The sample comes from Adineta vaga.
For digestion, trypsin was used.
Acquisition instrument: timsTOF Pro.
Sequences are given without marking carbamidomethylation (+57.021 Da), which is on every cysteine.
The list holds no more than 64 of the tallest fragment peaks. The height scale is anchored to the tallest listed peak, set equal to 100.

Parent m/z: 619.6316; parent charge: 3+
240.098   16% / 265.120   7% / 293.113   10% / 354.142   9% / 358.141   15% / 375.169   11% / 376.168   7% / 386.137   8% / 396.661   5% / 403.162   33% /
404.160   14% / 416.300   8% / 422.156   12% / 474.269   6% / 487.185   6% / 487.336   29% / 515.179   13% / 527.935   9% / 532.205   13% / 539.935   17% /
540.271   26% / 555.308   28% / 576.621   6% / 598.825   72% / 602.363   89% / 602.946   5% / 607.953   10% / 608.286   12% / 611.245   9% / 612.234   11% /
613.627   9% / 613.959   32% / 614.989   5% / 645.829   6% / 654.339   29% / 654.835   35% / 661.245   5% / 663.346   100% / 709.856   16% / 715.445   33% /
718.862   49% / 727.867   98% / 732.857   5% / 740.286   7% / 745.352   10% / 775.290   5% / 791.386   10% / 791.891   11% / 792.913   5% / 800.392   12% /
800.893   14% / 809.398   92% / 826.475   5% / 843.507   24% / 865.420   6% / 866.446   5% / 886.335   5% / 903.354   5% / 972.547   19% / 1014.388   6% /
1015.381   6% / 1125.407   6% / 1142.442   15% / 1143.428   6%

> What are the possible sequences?
(pyro)-QQYEESHEQIDALRK
Conf.: 99%

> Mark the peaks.
| m/z | ion |
|---|---|
| 416.300 | y3 |
| 487.336 | y4 |
| 602.363 | y5 |
| 715.445 | y6 |
| 843.507 | y7 |
| 972.547 | y8 |
| 555.308 | y9++ |
| 598.825 | y10++ |
| 663.346 | y11++ |
| 727.867 | y12++ |
| 809.398 | y13++ |
| 539.935 | y13+++ |
| 240.098 | b2 |
| 403.162 | b3 |
| 532.205 | b4 |
| 661.245 | b5 |
| 1014.388 | b8 |
| 1142.442 | b9 |
| 826.475 | y7-NH3 |
| 654.339 | y11-H2O++ |
| 654.835 | y11-NH3++ |
| 718.862 | y12-H2O++ |
| 800.392 | y13-H2O++ |
| 386.137 | b3-NH3 |
| 515.179 | b4-NH3 |
| 1125.407 | b9-NH3 |
| 375.169 | a3 |
| 613.627 | precursor-H2O+++ |
| 613.959 | precursor-NH3+++ |
| 265.120 | int YE-CO |
| 293.113 | int YE |
| 354.142 | int ESH |
| 422.156 | int YEE |
| 540.271 | y13+++ 13C |
| 800.893 | y13-H2O++ 13C |